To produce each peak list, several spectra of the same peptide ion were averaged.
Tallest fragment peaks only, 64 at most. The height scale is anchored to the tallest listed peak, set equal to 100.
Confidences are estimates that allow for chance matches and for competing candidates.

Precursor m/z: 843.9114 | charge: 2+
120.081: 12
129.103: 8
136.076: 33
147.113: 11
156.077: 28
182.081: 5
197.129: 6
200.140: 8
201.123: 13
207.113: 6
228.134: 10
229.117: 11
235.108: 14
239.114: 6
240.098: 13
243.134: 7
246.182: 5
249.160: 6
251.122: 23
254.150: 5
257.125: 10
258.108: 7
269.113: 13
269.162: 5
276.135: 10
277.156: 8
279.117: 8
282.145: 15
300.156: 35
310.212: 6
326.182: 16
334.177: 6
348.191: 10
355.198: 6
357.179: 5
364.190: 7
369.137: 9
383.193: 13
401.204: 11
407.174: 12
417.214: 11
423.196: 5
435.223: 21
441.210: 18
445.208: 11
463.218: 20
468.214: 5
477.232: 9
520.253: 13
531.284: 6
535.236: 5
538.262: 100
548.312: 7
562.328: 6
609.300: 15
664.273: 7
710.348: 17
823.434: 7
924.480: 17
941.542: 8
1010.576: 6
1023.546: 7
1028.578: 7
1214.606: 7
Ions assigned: 156.08 [y1] | 269.16 [y2] | 326.18 [y3] | 441.21 [y4] | 538.26 [y5] | 609.30 [y6] | 710.35 [y7] | 823.43 [y8] | 924.48 [y9] | 1023.55 [y10] | 279.12 [b2] | 407.17 [b3] | 535.24 [b4] | 664.27 [b5] | 423.20 [y4-H2O] | 251.12 [a2] | 357.18 [int(QEV)] | 383.19 [int(PN[+0.9840]GL)] | 120.08 [imm F]
Hits:
  MFQQEVTITAPN[+0.9840]GLH (high, 99%)
PTMs: deamidation on N12; Molecular formula: C74H115N19O24S; Matched intensity: 41%; Cleavages seen: 13 of 14; From protein: Phosphocarrier protein HPr (ptsH, P0AA04); Residues: 1-15; Organism: Escherichia coli; Residues whose order the peaks leave open: M1-F2

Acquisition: Sample: Escherichia coli. The technique used to fragment the peptides was HCD.